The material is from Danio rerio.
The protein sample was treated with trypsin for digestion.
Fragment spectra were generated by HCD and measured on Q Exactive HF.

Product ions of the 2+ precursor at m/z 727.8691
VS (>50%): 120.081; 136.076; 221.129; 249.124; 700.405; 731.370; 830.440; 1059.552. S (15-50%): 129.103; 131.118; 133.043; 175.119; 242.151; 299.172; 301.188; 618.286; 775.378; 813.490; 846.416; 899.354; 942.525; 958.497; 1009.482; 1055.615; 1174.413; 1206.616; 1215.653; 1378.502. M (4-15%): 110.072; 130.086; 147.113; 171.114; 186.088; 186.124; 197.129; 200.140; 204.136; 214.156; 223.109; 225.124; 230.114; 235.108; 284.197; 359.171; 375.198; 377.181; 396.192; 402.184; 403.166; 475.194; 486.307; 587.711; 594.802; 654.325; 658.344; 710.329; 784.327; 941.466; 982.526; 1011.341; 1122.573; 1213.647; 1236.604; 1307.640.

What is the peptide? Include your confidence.
TFFTQVLNEAER [firm]

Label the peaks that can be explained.
221.129 a2, 120.081 immonium F, 249.124 b2, 731.370 y6, 830.440 y7, 1059.552 y9, 1206.616 y10, 958.497 y8, 618.286 y5, 175.119 y1, 377.181 FTQ internal, 396.192 b3, 375.198 y3, 941.466 y8-NH3, 230.114 TQ internal, 594.802 y10-H2O++, 359.171 FTQ-H2O internal
Another precursor seems to contribute: YSDRFDDC(cam)DFGLLANLYAC(cam)EGKPGK, 4+, precursor 728.58. Ions: 147.113 y1, 204.136 y2, 301.188 y3, 486.307 y5, 775.378 y7, 784.327 b6, 846.416 y8, 899.354 b7, 1009.482 y9, 1174.413 b9, 1236.604 y11, 1307.640 y12, 1378.502 b11